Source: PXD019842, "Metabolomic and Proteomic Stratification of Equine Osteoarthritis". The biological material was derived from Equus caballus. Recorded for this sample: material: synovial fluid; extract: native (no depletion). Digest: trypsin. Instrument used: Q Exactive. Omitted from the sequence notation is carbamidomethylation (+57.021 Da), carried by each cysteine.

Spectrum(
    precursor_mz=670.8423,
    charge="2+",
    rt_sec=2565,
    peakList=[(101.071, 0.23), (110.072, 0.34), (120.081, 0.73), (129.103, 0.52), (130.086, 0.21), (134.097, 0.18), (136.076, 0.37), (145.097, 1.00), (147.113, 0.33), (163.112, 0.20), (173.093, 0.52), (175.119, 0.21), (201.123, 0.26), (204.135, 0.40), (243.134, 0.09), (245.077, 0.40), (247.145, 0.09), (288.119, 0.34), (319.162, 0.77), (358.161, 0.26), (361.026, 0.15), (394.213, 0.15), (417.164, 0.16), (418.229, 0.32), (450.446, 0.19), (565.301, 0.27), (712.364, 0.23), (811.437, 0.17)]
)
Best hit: TADELVFFVN[Deamidated]GK
Confidence in the match: 99%
PTMs: deamidation on N10 | Calculated mass: 1339.6660 Da | Explained intensity: 77% | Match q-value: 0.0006 | Stretches of unproven order: T1-A2
Explained peaks: 147.11 is y1; 204.14 is y2; 319.16 is y3; 418.23 is y4; 565.30 is y5; 712.36 is y6; 811.44 is y7; 173.09 is b2; 288.12 is b3; 417.16 is b4; 129.10 is y1-H2O; 130.09 is y1-NH3; 145.10 is a2; 243.13 is EL internal; 245.08 is DE internal; 247.15 is VF internal; 358.16 is DEL internal; 394.21 is VFF internal; 120.08 is immonium F